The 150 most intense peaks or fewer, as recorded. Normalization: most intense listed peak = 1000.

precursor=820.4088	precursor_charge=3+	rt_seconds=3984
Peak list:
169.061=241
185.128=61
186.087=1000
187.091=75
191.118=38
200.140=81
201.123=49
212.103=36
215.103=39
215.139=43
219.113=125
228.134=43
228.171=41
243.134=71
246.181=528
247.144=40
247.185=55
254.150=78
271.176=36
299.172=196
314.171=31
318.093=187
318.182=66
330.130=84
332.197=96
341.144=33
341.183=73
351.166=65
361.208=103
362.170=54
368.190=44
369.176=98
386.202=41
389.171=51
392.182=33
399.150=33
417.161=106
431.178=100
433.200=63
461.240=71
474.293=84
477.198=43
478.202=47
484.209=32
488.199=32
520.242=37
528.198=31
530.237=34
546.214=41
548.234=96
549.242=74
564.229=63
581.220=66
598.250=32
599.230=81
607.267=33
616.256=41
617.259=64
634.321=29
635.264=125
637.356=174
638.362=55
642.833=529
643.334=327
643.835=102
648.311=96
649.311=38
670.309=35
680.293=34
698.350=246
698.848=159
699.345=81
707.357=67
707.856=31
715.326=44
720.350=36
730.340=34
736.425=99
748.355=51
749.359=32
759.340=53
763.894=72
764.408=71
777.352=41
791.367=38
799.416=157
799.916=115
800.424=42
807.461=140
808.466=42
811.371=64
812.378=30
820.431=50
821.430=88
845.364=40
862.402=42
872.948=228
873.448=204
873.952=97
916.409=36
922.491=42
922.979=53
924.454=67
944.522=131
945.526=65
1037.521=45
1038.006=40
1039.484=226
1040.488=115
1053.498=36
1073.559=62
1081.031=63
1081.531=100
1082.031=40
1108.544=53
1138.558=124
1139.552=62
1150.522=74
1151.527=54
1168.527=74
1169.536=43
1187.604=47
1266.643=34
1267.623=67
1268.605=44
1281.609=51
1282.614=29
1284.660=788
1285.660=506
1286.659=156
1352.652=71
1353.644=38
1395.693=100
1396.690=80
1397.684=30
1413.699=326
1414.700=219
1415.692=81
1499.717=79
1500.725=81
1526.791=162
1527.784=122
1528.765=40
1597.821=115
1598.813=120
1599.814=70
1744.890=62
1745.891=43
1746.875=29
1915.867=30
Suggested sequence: ANLSDDVFAIEPNEHAVYLDVK [99%]
Molecular formula: C110H167N27O37; Monoisotopic mass: 2458.2016 Da; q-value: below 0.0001; Protein: Large ribosomal subunit protein uL4 (rplD, A0A1H4N940); Protein positions: 17-38; Precursor neutral mass: 2458.205 Da; Order not shown by the fragments: A1-N2, V21-K22
Annotated peaks: 169.061: b2-NH3, 185.128: int AI, 186.087: b2, 187.091: b2 13C, 191.118: int FA-CO, 200.140: int NL-CO, 201.123: int LS, 212.103: int PN, 215.103: int DV, 215.139: int IE-CO, 219.113: int FA, 228.134: int NL, 228.171: y2-H2O, 243.134: int IE, 246.181: y2, 247.144: int VF, 247.185: y2 13C, 271.176: a3, 299.172: b3, 314.171: int AIE, 318.093: int SDD, 318.182: int VFA, 330.130: int DDV, 332.197: int FAI, 341.144: int EPN, 361.208: y3, 362.170: int DVF, 368.190: b4-H2O, 369.176: b4-NH3, 386.202: b4, 392.182: int YLD, 417.161: int SDDV, 431.178: int LSDD, 461.240: int FAIE, 474.293: y4, 477.198: int DDVF, 478.202: int PNEH, 484.209: b5-NH3, 549.242: int PNEHA, 598.250: b6-H2O, 599.230: b6-NH3, 616.256: b6, 634.321: y11-NH3^2+, 637.356: y5, 638.362: y5 13C, 642.833: y11^2+, 643.334: y11^2+ 13C, 643.835: y11^2+ 13C2, 648.311: int PNEHAV, 649.311: int PNEHAV 13C, 698.350: y12-H2O^2+, 698.848: y12-H2O^2+ 13C, 699.345: y12-H2O^2+ 13C2, 707.357: y12^2+, 707.856: y12^2+ 13C, 715.326: b7, 736.425: y6, 763.894: y13^2+, 799.416: y14^2+, 799.916: y14^2+ 13C, 800.424: y14^2+ 13C2, 807.461: y7, 808.466: y7 13C, 845.364: b8-NH3, 862.402: b8, 872.948: y15^2+, 873.448: y15^2+ 13C, 873.952: y15^2+ 13C2, 916.409: b9-NH3, 922.491: y16^2+, 944.522: y8, 945.526: y8 13C, 1037.521: y18^2+, 1073.559: y9, 1081.031: y19^2+, 1081.531: y19^2+ 13C, 1082.031: y19^2+ 13C2, 1187.604: y10, 1266.643: y11-H2O, 1267.623: y11-NH3, 1284.660: y11, 1285.660: y11 13C, 1286.659: y11 13C2, 1395.693: y12-H2O, 1396.690: y12-H2O 13C, 1397.684: y12-H2O 13C2, 1413.699: y12, 1414.700: y12 13C, 1415.692: y12 13C2, 1526.791: y13, 1527.784: y13 13C, 1597.821: y14, 1598.813: y14 13C, 1599.814: y14 13C2, 1744.890: y15, 1745.891: y15 13C

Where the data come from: The sample is from Maribacter sp. MAR_2009_72. Sample conditions: strain: MAR_2009_72 (DSM 29384); material: cells; medium: HaHa_100V with 0.3 g/L casamino acids; treatment: galactose; dose: 2 g/L; time: harvest at OD600 0.25. Digestion protease: trypsin. Instrument used: Q Exactive HF. Fragmentation used: HCD.